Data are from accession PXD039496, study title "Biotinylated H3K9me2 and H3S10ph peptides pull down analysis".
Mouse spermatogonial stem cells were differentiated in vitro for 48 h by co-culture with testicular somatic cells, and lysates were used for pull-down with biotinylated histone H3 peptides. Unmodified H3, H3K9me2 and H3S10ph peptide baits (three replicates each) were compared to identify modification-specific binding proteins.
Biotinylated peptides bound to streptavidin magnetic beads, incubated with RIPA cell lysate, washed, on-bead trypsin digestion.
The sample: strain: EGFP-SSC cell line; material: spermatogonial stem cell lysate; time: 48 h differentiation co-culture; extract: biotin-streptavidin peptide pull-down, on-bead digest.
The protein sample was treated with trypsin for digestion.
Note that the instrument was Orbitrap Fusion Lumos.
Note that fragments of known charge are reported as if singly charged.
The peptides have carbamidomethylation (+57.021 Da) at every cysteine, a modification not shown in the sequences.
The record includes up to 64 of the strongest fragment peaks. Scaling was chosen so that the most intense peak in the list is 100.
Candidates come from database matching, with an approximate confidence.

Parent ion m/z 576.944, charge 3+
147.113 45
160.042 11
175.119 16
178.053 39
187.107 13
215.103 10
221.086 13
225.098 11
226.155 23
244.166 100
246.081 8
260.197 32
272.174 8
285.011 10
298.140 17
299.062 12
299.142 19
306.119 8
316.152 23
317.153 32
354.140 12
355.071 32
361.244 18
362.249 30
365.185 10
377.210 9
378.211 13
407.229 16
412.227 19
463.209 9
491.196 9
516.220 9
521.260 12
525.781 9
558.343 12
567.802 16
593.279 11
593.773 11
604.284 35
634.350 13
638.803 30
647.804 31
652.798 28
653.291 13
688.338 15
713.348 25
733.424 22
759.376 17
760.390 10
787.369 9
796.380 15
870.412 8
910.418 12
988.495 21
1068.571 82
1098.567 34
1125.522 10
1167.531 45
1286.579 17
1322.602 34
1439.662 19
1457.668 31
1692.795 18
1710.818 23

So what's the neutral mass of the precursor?
First m/z − 1.00728, then × 3: 1727.810 Da.

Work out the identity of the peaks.
147.113 is y1; 244.166 is y2; 407.229 is y3; 688.338 is y6; 759.376 is y7; 988.495 is y9; 1125.522 is y10; 796.380 is y14^2; 225.098 is b2; 354.140 is b3; 491.196 is b4; 604.284 is b5; 593.279 is b11^2; 1322.602 is b12; 226.155 is y2-18; 870.412 is y8-17; 787.369 is y14-18^2; 1167.531 is b11-18; 652.798 is b12-18^2; 653.291 is b12-17^2

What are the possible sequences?
HSEHIHTQAGSHYPK
Certainty: 0.99

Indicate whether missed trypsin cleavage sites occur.
None.

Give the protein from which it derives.
Filaggrin-2 (FLG2, Q5D862, Homo sapiens), residues 1288 to 1302.

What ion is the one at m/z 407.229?
m/z 407.229 = y3; the last 3 residues (YPK), charge 1+.

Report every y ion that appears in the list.
y1, y2, y3, y6, y7, y9, y10 and y14.